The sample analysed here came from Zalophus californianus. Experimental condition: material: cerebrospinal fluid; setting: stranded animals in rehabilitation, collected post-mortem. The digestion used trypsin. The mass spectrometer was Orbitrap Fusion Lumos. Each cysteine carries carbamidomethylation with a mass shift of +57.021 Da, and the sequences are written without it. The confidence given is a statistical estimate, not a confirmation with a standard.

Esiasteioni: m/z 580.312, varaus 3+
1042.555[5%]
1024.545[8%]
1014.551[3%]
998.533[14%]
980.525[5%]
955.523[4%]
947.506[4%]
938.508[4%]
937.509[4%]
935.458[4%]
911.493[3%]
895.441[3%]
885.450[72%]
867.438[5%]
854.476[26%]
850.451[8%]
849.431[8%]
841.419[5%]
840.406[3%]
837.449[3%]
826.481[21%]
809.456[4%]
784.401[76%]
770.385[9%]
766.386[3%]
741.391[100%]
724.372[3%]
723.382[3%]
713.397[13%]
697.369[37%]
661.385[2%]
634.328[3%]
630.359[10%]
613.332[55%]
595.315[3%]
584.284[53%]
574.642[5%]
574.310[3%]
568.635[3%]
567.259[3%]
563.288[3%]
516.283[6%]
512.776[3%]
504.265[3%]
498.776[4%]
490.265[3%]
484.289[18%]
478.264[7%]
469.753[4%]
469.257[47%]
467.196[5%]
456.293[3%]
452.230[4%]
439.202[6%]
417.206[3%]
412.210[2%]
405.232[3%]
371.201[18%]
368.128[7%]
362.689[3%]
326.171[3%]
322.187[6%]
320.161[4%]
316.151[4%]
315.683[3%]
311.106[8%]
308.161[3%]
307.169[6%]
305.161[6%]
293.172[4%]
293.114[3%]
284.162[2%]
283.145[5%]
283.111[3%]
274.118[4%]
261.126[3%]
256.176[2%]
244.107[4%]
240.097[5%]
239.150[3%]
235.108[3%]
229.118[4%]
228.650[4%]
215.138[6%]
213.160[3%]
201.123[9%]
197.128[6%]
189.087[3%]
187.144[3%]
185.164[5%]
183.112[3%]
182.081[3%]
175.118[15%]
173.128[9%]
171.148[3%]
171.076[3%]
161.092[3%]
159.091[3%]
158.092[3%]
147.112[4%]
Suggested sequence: VRDIEQLTSLDFFR - 99%
Formula: C78H123N21O24; Calculated mass: 1737.9050 Da; Intensity explained: 78%; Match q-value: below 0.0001; Source protein: Autotaxin (ENPP2, A0A6J2B3C0); Residues: 904-917; Organism: Zalophus californianus; Precursor neutral mass: 1737.914 Da
Labelled peaks: b6 at 741.391, y6 at 784.401, y7 at 885.450, b5 at 613.332, y4 at 584.284, y3 at 469.257, y5 at 697.369, b7 at 854.476, a7 at 826.481, b3 at 371.201, b4 at 484.289, y1 at 175.118, y8 at 998.533, a6 at 713.397, int. SL-CO at 173.128, int. SL at 201.123, b9-H2O at 1024.545, b8++ at 478.264, y2-NH3 at 305.161, b5++ at 307.169, int. LT-H2O at 197.128, y2 at 322.187, int. LT at 215.138, b9 at 1042.555, p-H2O+++ 13C at 574.642, y7-H2O at 867.438, y8-H2O at 980.525, b8-NH3++ at 469.753, int. DI at 229.118, b8 at 955.523, b8-H2O 13C at 938.508, int. SLD at 316.151, y3-NH3 at 452.230, b8-H2O at 937.509, a4 at 456.293, int. TS-H2O at 171.076, p-H2O+++ at 574.310, b9-H2O++ at 512.776, y4-NH3 at 567.259, int. LT-CO at 187.144, int. TS at 189.087, b7-NH3 at 837.449, b6-NH3++ at 362.689, b6-H2O at 723.382, y1-NH3 at 158.092, y6-H2O at 766.386, int. TS-CO at 161.092, b2-NH3 at 239.150, int. SL-H2O at 183.112, b5-H2O at 595.315, b2 at 256.176